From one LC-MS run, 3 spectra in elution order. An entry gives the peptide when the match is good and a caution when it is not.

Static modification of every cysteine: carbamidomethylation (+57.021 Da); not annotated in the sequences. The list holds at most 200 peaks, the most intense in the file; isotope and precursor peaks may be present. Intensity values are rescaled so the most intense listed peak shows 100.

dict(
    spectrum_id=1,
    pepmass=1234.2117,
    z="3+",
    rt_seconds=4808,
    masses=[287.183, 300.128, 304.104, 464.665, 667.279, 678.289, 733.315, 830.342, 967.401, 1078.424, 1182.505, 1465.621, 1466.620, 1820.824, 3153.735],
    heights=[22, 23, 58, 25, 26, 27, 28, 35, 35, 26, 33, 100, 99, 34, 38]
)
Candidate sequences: {"NQSQGYNQWQQGQFWGQK[Acetyl]PWSQHYHQGYY": "90%"}
Ion assignments: 667.279 -> y5, 678.289 -> b6, 733.315 -> y11^2, 830.342 -> y6, 967.401 -> y7, 1078.424 -> y8-17, 1182.505 -> y9, 1465.621 -> y11, 1466.620 -> y11 M+1, 1820.824 -> y14

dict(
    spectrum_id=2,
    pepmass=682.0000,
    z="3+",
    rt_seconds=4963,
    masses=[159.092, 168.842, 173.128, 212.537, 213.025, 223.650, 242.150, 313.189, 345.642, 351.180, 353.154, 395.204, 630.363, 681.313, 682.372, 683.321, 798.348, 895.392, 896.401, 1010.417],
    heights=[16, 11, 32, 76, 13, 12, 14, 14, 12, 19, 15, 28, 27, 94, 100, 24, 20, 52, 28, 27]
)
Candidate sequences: {"FGIAAK[Acetyl]YQIDPDACFSAK": "60%", "something else": "40%"}
Ion assignments: 242.150 -> int. GIA, 313.189 -> int. AAK[Acetyl], 630.363 -> b6, 798.348 -> y7, 895.392 -> y8, 896.401 -> y8 M+1, 1010.417 -> y9

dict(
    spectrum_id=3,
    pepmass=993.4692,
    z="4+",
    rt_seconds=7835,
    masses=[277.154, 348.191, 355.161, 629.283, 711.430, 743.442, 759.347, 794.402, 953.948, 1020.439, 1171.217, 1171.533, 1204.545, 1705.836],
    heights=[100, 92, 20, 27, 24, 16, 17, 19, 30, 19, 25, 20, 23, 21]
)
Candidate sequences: {"IYAIPQEVMHGTGDELFDHIVQCIADFLEYMGMK": "60%", "something else": "40%"}
Ion assignments: 277.154 -> b2, 348.191 -> b3, 355.161 -> int. PQE, 629.283 -> y5, 1204.545 -> y10

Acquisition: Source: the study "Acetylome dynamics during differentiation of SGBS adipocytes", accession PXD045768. Taxon: Homo sapiens. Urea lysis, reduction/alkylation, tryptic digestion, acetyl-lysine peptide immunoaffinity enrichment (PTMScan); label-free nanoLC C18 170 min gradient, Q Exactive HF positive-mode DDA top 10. Conditions of this sample: strain: SGBS; material: differentiating adipocytes (cells); treatment: adipogenic differentiation; extract: acetyl-lysine immunoaffinity enriched peptides. Digestion protease: trypsin. MS instrument: Q Exactive HF.